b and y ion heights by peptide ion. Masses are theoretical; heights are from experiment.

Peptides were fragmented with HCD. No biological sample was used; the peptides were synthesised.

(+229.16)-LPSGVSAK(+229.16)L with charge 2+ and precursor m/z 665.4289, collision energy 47
#1 343.254,100 <b1>
#2 440.307,5 <b2>
#3 489.360,32 <y2>
#4 527.339,6 <b3>
#5 560.397,22 <y3>
#6 584.361,15 <b4>
#7 647.429,30 <y4>
#8 683.429,6 <b5>
#9 746.497,5 <y5>
#10 770.461,5 <b6>
#11 803.519,9 <y6>
#12 841.498,1 <b7>
#13 890.551,10 <y7>
#14 987.604,22 <y8>

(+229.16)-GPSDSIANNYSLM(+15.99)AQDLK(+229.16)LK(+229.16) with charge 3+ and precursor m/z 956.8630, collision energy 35
#1 287.192,26 <b1>
#2 376.276,59 <y1>
#3 423.812,9 <y3^2>
#4 471.276,7 <b3>
#5 480.355,81 <y4^2>
#6 489.360,34 <y2>
#7 537.868,10 <y5^2>
#8 586.303,100 <b4>
#9 601.897,12 <y6^2>
#10 637.416,21 <y7^2>
#11 673.335,53 <b5>
#12 710.934,4 <y8^2>
#13 767.476,3 <y9^2>
#14 786.419,59 <b6>
#15 810.992,3 <y10^2>
#16 846.618,25 <y3>
#17 857.457,50 <b7>
#18 959.702,32 <y4>
#19 971.500,43 <b8>
#20 1042.085,4 <y14^2>
#21 1074.729,29 <y5>
#22 1085.542,43 <b9>
#23 1142.143,4 <y16^2>
#24 1190.615,3 <b18^2>
#25 1202.787,26 <y6>
#26 1248.606,19 <b10>
#27 1273.824,32 <y7>
#28 1335.638,19 <b11>
#29 1448.722,10 <b12>
#30 1909.880,3 <b16>

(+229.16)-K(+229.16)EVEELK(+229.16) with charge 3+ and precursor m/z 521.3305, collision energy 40
#1 294.218,20 <b1^2>
#2 358.739,78 <b2^2>
#3 376.276,100 <y1>
#4 408.273,23 <b3^2>
#5 472.794,36 <b4^2>
#6 489.360,41 <y2>
#7 537.316,57 <b5^2>
#8 587.428,7 <b1>
#9 593.858,15 <b6^2>
#10 618.402,22 <y3>
#11 716.471,11 <b2>
#12 747.445,27 <y4>
#13 815.539,7 <b3>
#14 846.513,22 <y5>
#15 944.582,13 <b4>
#16 975.556,21 <y6>
#17 1073.624,20 <b5>

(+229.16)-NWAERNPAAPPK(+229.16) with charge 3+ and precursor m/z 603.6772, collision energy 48
#1 237.168,5 <y2^2>
#2 285.694,8 <y3^2>
#3 344.213,57 <b1>
#4 376.276,100 <y1>
#5 443.740,24 <b5^2>
#6 473.328,97 <y2>
#7 500.762,11 <b6^2>
#8 530.292,43 <b2>
#9 549.288,13 <b7^2>
#10 570.381,53 <y3>
#11 584.807,18 <b8^2>
#12 601.330,45 <b3>
#13 620.325,4 <b9^2>
#14 641.418,14 <y4>
#15 730.372,29 <b4>
#16 809.508,3 <y6>
#17 886.473,4 <b5>

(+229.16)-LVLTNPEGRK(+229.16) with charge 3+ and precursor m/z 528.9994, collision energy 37
#1 266.692,2 <y2^2>
#2 295.203,100 <y3^2>
#3 343.254,44 <b1>
#4 376.276,41 <y1>
#5 408.250,22 <y5^2>
#6 442.323,54 <b2>
#7 465.272,3 <y6^2>
#8 515.796,15 <y7^2>
#9 555.407,53 <b3>
#10 589.398,8 <y3>
#11 605.361,8 <b9^2>
#12 621.872,54 <y9^2>
#13 656.454,34 <b4>
#14 770.497,53 <b5>
#15 815.494,17 <y5>
#16 929.537,8 <y6>
#17 996.593,17 <b7>
#18 1030.584,15 <y7>
#19 1143.668,8 <y8>
#20 1242.737,3 <y9>

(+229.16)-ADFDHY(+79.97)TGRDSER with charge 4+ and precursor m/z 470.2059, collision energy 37
#1 175.119,37 <y1>
#2 301.207,11 <b1>
#3 304.162,4 <y2>
#4 360.175,6 <y6^2>
#5 391.194,31 <y3>
#6 400.831,40 <y9^3>
#7 408.198,14 <b5^2>
#8 410.699,32 <y7^2>
#9 416.234,100 <b2>
#10 439.174,9 <y10^3>
#11 488.196,10 <y11^3>
#12 506.221,16 <y4>
#13 529.713,8 <b6^2>
#14 532.214,58 <y8^2>
#15 563.303,16 <b3>
#16 600.743,22 <y9^2>
#17 608.747,4 <b8^2>
#18 658.257,8 <y10^2>
#19 678.330,78 <b4>
#20 789.304,5 <y12^2>

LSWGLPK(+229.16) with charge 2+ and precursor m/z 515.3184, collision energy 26
#1 201.123,2 <b2>
#2 376.276,4 <y1>
#3 415.260,4 <y5^2>
#4 444.224,11 <b4>
#5 473.328,100 <y2>
#6 557.308,4 <b5>
#7 586.413,4 <y3>
#8 643.434,12 <y4>
#9 829.513,2 <y5>

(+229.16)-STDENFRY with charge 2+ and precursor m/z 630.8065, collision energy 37
#1 182.081,6 <y1>
#2 317.202,14 <b1>
#3 338.182,7 <y2>
#4 418.250,10 <b2>
#5 485.251,8 <y3>
#6 533.277,100 <b3>
#7 540.270,20 <b7^2>
#8 599.294,25 <y4>
#9 662.319,59 <b4>
#10 728.336,62 <y5>
#11 776.362,86 <b5>
#12 843.363,8 <y6>
#13 923.431,27 <b6>
#14 944.411,14 <y7>